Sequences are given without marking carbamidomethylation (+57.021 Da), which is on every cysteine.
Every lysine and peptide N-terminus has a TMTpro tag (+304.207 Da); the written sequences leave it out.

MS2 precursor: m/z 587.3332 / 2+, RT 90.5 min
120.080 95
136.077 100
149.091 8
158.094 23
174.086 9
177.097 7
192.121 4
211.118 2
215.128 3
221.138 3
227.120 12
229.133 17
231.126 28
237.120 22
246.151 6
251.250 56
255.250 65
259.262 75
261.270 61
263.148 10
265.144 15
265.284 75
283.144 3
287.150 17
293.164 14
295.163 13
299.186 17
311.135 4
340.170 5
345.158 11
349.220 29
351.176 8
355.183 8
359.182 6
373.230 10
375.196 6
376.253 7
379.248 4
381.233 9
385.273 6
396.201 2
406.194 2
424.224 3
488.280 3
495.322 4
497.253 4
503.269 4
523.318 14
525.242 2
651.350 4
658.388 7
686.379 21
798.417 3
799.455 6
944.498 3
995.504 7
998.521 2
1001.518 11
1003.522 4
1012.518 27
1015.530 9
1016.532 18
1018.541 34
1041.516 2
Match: AFYLEAR
Certainty: high
Modifications: only the fixed ones | Elemental formula: C49[13C]7H85N11[15N]2O14 | Calculated monoisotopic mass: 1172.6514 Da | Precursor error: +0.3 ppm | Backbone bonds with an ion: 4 of 6 | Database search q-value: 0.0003 | Organism: Cricetulus griseus | Measured neutral mass: 1172.652 Da | Order not fixed by the main ion series: E5-R7
Fragment matches: 136.08 (imm Y), 120.08 (imm F), 158.09 (y1-NH3), 686.38 (b3), 229.13 (y2-NH3), 523.32 (b2), 658.39 (a3), 376.25 (b1), 799.46 (b4), 375.20 (y3), 651.35 (y5), 495.32 (a2), 488.28 (y4), 798.42 (y6), 424.22 (internal FYL), 406.19 (internal YLE)

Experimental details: The biological material was derived from Cricetulus griseus. Sample conditions: run type: fraction series; strain: CHO-K1 GS; material: cells; extract: tryptic peptides, high pH reversed-phase fraction; fraction: fraction 3. Proteins were subjected to digestion with trypsin. Instrument = timsTOF Pro.